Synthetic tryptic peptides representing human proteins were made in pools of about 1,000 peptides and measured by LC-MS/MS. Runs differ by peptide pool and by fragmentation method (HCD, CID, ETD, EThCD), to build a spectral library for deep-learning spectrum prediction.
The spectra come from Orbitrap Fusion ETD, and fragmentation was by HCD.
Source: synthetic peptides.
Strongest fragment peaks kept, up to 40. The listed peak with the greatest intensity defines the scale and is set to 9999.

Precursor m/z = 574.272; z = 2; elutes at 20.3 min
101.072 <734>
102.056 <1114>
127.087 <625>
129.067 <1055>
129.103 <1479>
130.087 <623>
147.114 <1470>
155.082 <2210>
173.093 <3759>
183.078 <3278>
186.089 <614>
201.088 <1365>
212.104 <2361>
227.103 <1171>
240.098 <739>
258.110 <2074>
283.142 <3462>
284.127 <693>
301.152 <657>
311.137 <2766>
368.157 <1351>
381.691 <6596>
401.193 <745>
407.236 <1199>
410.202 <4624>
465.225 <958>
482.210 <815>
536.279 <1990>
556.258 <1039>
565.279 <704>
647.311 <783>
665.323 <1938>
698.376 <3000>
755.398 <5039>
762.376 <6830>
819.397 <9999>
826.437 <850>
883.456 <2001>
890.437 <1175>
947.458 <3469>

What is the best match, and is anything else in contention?
EAGAGPEEM(+15.99)LK - 99%

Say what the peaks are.
101.072  internal-AG-CO
102.056  a1
127.087  internal-GP-CO
129.067  internal-AG
129.103  y1-H2O
130.087  y1-NH3
147.114  y1
155.082  internal-GP
173.093  a2
183.078  b2-H2O
186.089  internal-GAG
201.088  b2
227.103  internal-PE
240.098  b3-H2O
258.110  b3
283.142  internal-GAGP
284.127  internal-GPE
311.137  b4-H2O
368.157  b5-H2O
381.691  y6^2+
401.193  y7-H2O^2+
407.236  y3
410.202  y7^2+
536.279  y4
647.311  y5-H2O
665.323  y5
698.376  y6-CH4SO
755.398  y7-CH4SO
762.376  y6
819.397  y7
826.437  y8-CH4SO
883.456  y9-CH4SO
890.437  y8
947.458  y9

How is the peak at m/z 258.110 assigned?
m/z 258.110 is assigned as b3, that is, the first 3 residues (EAG), charge 1+.

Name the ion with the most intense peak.
m/z: 819.397 | Ion: y7 | Description: the last 7 residues (GPEEMLK), charge 1+

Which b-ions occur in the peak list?
b2 and b3.

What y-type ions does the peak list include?
y1, y3, y4, y5, y6, y7, y8 and y9.